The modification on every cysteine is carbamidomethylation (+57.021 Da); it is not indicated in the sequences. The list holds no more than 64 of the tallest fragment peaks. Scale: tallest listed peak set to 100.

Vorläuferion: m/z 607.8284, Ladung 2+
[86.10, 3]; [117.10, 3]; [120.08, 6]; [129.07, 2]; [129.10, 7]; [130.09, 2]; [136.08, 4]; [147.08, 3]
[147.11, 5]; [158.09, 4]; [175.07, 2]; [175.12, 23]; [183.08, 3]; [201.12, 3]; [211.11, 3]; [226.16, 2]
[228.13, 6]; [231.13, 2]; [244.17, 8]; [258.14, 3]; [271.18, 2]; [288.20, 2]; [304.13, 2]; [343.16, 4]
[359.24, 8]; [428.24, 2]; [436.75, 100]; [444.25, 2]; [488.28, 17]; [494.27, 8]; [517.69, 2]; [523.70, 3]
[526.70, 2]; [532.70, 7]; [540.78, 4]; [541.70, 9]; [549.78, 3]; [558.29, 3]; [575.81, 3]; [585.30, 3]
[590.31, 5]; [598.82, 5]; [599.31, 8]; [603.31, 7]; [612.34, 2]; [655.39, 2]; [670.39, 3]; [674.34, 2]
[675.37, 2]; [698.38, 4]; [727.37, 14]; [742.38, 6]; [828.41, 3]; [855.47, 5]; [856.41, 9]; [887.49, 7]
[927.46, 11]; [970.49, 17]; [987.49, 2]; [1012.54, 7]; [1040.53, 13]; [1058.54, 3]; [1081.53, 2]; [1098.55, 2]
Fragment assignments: y1 (175.12), y2 (288.20), y3 (359.24), y4 (488.28), y5 (603.31), y7^2 (436.75), y8^2 (494.27), y9^2 (558.29), b2 (228.13), b3 (343.16), b5 (612.34), b6 (727.37), b7 (856.41), b8 (927.46), b9 (1040.53), y1-NH3 (158.09), y2-NH3 (271.18), y5-H2O (585.30), y6-NH3 (742.38), y7-NH3 (855.47), y7-NH3^2 (428.24), y8-NH3 (970.49), y9-NH3 (1098.55), y9-NH3^2 (549.78), b2-NH3 (211.11), a9 (1012.54), precursor-H2O^2 (598.82), precursor-NH3^2 (599.31), immonium L/I (86.10)
ID: VQDIRDEALR
Chance of being right: 99%
Mods: none; Molecular formula: C50H87N17O18; Calculated mass: 1213.6415 Da; Precursor mass error: +0.6 ppm; Explained intensity: 70%; Residues the ladder does not order: I4-R5

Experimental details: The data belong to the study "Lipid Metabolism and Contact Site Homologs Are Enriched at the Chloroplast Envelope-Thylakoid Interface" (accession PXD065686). Taxonomy: Lathyrus oleraceus. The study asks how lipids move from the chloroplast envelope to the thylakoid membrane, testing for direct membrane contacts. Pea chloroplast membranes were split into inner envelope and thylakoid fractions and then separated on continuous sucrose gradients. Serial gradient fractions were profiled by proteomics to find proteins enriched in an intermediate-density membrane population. Experimental condition: material: chloroplast membrane fraction; extract: sucrose gradient membrane fraction, in-gel tryptic digest. Digestion protease: trypsin. Run on Orbitrap Eclipse.